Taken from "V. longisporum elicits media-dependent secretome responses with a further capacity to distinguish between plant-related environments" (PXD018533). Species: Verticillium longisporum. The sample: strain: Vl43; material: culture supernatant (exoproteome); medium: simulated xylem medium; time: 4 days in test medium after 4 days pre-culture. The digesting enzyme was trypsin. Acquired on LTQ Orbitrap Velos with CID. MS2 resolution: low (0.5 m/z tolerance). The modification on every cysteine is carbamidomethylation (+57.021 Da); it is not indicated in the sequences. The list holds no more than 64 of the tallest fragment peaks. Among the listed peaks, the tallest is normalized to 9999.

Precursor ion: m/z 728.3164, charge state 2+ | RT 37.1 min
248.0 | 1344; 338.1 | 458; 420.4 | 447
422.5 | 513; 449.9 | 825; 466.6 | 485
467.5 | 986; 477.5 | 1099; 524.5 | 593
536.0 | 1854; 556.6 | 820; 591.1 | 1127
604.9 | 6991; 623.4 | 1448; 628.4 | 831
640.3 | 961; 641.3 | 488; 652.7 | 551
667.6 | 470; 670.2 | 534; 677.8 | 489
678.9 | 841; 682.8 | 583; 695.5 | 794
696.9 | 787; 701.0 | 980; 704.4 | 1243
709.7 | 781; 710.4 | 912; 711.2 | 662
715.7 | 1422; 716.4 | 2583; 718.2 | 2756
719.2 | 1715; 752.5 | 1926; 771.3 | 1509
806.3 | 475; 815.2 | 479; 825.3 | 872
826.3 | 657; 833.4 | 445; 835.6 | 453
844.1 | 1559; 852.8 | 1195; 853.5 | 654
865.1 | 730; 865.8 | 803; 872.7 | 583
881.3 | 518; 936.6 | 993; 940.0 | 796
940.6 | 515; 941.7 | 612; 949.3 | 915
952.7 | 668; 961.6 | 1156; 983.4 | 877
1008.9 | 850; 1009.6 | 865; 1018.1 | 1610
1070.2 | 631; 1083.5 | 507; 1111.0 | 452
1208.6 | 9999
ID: SCPDMIEGDLYR (99%)
Modified residues: only the fixed ones; Chemical formula: C60H94N16O22S2; Monoisotopic mass: 1454.6170 Da; Precursor mass error: +0.9 ppm; Measured neutral mass: 1454.618 Da
Annotated peaks: y2 +YR at 338.1 | y5 +GDL at 623.4 | y6 +E at 752.5 | y9^2 +DMI at 556.6 | y10 +P at 1208.6 | y10^2 at 604.9 | b2 +SC at 248.0 | b5 +PDM at 591.1 | b6 +I at 704.4 | b7 +E at 833.4 | b7-18 at 815.2